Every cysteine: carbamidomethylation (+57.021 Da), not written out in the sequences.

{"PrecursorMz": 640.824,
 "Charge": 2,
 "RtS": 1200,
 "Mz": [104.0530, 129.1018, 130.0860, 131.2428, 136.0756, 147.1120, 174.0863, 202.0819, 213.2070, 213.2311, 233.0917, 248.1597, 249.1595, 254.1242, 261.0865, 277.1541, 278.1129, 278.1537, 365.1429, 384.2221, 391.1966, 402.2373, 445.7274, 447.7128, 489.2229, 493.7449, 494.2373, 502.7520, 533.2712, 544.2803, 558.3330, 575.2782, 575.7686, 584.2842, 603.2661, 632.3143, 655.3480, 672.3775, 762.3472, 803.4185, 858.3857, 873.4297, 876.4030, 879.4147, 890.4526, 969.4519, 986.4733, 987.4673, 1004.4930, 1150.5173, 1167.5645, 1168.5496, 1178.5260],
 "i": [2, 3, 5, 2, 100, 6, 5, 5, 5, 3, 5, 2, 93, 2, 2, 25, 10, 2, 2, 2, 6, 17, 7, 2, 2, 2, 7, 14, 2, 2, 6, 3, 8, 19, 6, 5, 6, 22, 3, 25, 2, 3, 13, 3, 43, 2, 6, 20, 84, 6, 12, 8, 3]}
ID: LYNSMNRPGTK
ID confidence: 0.99
Chemical formula: C54H89N17O17S
Backbone bonds with an ion: 9 of 10
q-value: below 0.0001
From protein: Annexin (DPMN_098065, A0A9D4R6A9)
Species: Dreissena polymorpha
Measured neutral mass: 1279.633 Da
Residues the ladder does not order: P8-G9
Fragment assignments: 136.0756: Imm-Y, 249.1595: a_2, 1004.4930: y_9, 890.4526: y_8, 803.4185: y_7, 277.1541: b_2, 672.3775: y_6, 987.4673: y_9-NH3, 584.2842: y_10^2+, 402.2373: y_4, 502.7520: y_9^2+, 1167.5645: y_10, 278.1129: YN internal, 575.7686: y_10-NH3^2+, 445.7274: y_8^2+, 494.2373: y_9-NH3^2+, 147.1120: y_1, 655.3480: y_6-NH3, 1150.5173: y_10-NH3, 986.4733: y_9-H2O, 558.3330: y_5, 391.1966: b_3, 632.3143: p-NH3^2+, 202.0819: NS internal, 130.0860: y_1-NH3, 174.0863: NS-CO internal, 879.4147: b_7, 873.4297: y_8-NH3, 575.2782: y_10-H2O^2+, 129.1018: y_1-H2O, 493.7449: y_9-H2O^2+, 365.1429: YNS internal, 104.0530: Imm-M, 384.2221: y_4-H2O, 489.2229: SMNR internal, 248.1597: y_2

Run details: Species: Dreissena polymorpha. Proteogenomic study of zebra mussel hemolymph combining RNA-seq-derived protein databases with shotgun proteomics to discover immune proteins in hemocytes and plasma. Four hemolymph-derived protein samples were analysed. Digestion enzyme: trypsin. Measurements were performed with Q Exactive as the instrument.